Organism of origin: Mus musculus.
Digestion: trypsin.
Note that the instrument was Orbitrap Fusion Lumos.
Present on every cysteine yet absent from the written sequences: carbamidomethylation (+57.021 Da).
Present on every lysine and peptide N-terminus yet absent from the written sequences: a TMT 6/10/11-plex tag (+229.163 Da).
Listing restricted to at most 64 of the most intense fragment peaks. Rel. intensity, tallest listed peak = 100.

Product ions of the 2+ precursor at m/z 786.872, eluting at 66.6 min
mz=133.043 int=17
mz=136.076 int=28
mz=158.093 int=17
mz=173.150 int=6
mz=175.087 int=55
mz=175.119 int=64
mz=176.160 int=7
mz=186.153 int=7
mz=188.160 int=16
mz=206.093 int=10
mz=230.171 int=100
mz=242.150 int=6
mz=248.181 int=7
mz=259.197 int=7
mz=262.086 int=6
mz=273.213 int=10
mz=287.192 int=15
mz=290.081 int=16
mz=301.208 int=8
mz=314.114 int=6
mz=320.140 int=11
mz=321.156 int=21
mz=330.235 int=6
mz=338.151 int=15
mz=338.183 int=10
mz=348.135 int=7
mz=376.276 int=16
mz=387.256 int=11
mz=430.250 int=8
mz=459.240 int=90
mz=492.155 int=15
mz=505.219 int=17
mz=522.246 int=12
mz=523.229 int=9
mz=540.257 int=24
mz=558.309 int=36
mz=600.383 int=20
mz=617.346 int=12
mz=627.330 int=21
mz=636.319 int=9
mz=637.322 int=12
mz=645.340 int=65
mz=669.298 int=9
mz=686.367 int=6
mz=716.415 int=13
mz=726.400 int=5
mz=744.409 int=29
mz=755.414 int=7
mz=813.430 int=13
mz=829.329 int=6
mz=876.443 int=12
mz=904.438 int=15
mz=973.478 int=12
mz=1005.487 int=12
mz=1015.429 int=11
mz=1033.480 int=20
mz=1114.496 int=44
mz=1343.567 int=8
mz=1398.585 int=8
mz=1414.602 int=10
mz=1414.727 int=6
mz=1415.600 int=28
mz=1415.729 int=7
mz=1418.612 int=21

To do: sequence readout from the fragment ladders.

At charge 2+, a precursor m/z of 786.872 gives a neutral mass of 1571.729 Da.

From the C-terminus, the y series, with water plus one proton (19.018) as its origin:
y1 175.119: +156.101 = R
y2 338.183: +163.064 = Y
y? 540.257: +202.074 = a gap that may be A + M, or D + S (this step gives no order)
y? 669.298: +129.041 = E
y? 829.329: +160.031 = C(+57.02)
y? 1015.429: +186.100 = a gap that may be S + V (this step gives no order)
y? 1114.496: +99.067 = V
Last y ion to MH+: 458.24 = a gap that may be D + N, after taking off the terminal +229.16 (this step gives no order)

b series, read from the N-terminus, starting from a proton (1.007):
b1 287.192: +286.185 = G with the terminal +229.16
b3 459.240: +172.048 = a gap that may be D + G (this step gives no order)
b4 558.309: +99.069 = V
b5 645.340: +87.031 = S
b6 744.409: +99.069 = V
b7 904.438: +160.029 = C(+57.02)
b8 1033.480: +129.042 = E
Step from the final b ion to the whole peptide (MH+ - H2O): 521.25 = residues left unassigned

Sequence with mass gaps: G{172.048}VSVCE{202.074}YR.

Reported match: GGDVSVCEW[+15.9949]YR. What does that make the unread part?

The gap of 172.048 is GD, calculated 172.048.
The gap of 202.074 is W[+15.9949], calculated 202.074.
Calculated mass 1571.724 Da; observed 1571.729 Da.

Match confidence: probable, 90%
Peak identities:
- intact tag, 230.171
- b(3), 459.240
- b(5), 645.340
- y(1), 175.119
- y(8), 1114.496
- b(4), 558.309
- b(6), 744.409
- Y immonium, 136.076
- y(3), 540.257
- b(5)-H2O, 627.330
- y(2)-NH3, 321.156
- b(8), 1033.480
- C(cam) immonium, 133.043
- y(1)-NH3, 158.093
- int. CE, 290.081
- int. CEW[+15.9949], 492.155
- b(1), 287.192
- b(7), 904.438
- a(6), 716.415
- a(8), 1005.487
- a(7), 876.443
- y(3)-H2O, 522.246
- a(5), 617.346
- y(7), 1015.429
- y(2), 338.183
- y(3)-NH3, 523.229
- y(4), 669.298
- a(1), 259.197
- int. CE-CO, 262.086
- y(5), 829.329
- b(6)-H2O, 726.400